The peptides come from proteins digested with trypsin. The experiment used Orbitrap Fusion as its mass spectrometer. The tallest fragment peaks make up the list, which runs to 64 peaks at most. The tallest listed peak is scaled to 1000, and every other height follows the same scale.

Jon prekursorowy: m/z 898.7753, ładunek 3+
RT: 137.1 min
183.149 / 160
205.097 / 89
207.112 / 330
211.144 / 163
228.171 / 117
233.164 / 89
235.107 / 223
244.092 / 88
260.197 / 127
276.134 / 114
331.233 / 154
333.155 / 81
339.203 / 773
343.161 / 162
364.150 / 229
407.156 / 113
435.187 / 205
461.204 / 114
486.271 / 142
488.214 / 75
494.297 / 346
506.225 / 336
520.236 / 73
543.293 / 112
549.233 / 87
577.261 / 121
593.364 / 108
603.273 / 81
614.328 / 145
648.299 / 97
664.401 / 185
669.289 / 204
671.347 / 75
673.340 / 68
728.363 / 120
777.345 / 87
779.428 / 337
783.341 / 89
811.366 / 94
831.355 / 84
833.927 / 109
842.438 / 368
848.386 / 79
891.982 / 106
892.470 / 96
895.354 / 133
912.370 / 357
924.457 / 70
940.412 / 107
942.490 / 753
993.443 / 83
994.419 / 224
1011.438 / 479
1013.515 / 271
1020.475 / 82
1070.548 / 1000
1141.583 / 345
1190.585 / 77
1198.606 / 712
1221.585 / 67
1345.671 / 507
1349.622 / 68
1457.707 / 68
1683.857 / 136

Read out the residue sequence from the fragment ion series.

The precursor m/z of 898.7753 at charge 3+ translates to a neutral mass of 2693.304 Da.

y ions: C-terminus first, starting mass water plus a proton (19.018):
y2 260.197: +241.179 = maybe K + L/I; order not shown
y3 331.233: +71.036 = A
y4 494.297: +163.064 = Y
y5 593.364: +99.067 = V
y6 664.401: +71.037 = A
y7 779.428: +115.027 = D
y8 942.490: +163.062 = Y
y9 1013.515: +71.025 = A
y10 1070.548: +57.033 = G
y11 1141.583: +71.035 = A
y12 1198.606: +57.023 = G
y13 1345.671: +147.065 = F
y 1683.857: +338.186 = an unread stretch
Last y ion to MH+: 1010.45 = an unread stretch

b series, reading in from the N-terminus, initial value a proton (1.007):
b2 235.107: +234.100 = maybe A + Y, or F + S, or H + P; order not shown
b3 364.150: +129.043 = E
b4 435.187: +71.037 = A
b5 506.225: +71.038 = A
b6 669.289: +163.064 = Y
b8 912.370: +243.081 = maybe D + Q, or E + N, or G + W; order not shown
b9 1011.438: +99.068 = V
b11 1221.585: +210.147 = maybe L/I + P; order not shown

Given the precursor mass, the b ion at 1221.585 and the y ion at 1345.671 break bonds that are 128.06 apart: Q

Sequence with mass gaps: [234.100 Da]EAAY[243.081 Da]V[210.147 Da]QFGAGAYDAVYA[241.179 Da].

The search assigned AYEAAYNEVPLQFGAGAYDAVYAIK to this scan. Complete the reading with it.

234.100 Da is AY, whose residues add up to 234.100.
243.081 Da is NE, whose residues add up to 243.086.
210.147 Da is PL, whose residues add up to 210.137.
241.179 Da is IK, whose residues add up to 241.179.
Calculated mass 2693.301 Da; observed 2693.304 Da.

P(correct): 0.99
Assignments: 183.149 = internal PL-CO; 205.097 = internal FG; 207.112 = a2; 211.144 = internal PL; 235.107 = b2; 244.092 = internal NE; 260.197 = y2; 276.134 = internal QF; 331.233 = y3; 333.155 = internal QFG; 339.203 = internal PLQ; 343.161 = internal NEV; 364.150 = b3; 407.156 = internal YNE; 435.187 = b4; 486.271 = internal PLQF; 488.214 = b5-H2O; 494.297 = y4; 506.225 = b5; 543.293 = internal PLQFG; 593.364 = y5; 614.328 = internal PLQFGA; 664.401 = y6; 669.289 = b6; 673.340 = y13^2; 728.363 = y14-H2O^2; 779.428 = y7; 833.927 = y16-NH3^2; 842.438 = y16^2; 891.982 = y17^2; 895.354 = b8-NH3; 912.370 = b8; 942.490 = y8; 994.419 = b9-NH3; 1011.438 = b9; 1013.515 = y9; 1070.548 = y10; 1141.583 = y11; 1198.606 = y12; 1221.585 = b11; 1345.671 = y13; 1349.622 = b12; 1683.857 = y16